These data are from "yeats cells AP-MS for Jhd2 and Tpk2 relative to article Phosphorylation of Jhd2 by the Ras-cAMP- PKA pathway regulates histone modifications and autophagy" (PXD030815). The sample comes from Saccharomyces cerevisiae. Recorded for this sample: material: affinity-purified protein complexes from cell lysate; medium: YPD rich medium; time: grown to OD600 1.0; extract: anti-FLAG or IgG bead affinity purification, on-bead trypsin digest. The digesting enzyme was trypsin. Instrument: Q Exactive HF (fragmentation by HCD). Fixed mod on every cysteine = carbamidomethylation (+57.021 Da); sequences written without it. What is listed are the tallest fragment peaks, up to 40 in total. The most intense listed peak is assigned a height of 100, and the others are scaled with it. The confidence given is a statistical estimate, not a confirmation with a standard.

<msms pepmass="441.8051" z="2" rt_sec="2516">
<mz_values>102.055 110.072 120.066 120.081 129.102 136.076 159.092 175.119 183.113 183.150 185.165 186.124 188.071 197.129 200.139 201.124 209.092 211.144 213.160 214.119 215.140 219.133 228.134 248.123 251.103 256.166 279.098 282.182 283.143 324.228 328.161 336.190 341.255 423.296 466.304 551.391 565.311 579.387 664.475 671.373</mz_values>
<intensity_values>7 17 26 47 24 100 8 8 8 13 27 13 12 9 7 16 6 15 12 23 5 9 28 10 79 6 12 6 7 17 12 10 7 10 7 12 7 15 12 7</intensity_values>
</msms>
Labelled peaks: 120.066 -> y_1, 219.133 -> y_2, 341.255 -> b_3, 551.391 -> b_5, 664.475 -> b_6, 102.055 -> y_1-H2O, 201.124 -> y_2-H2O, 324.228 -> b_3-NH3, 211.144 -> b_4-NH3++
ID: IKVPILVT, probability 50%; LKVPILVT, probability 50%
I/L variants: identical fragment masses.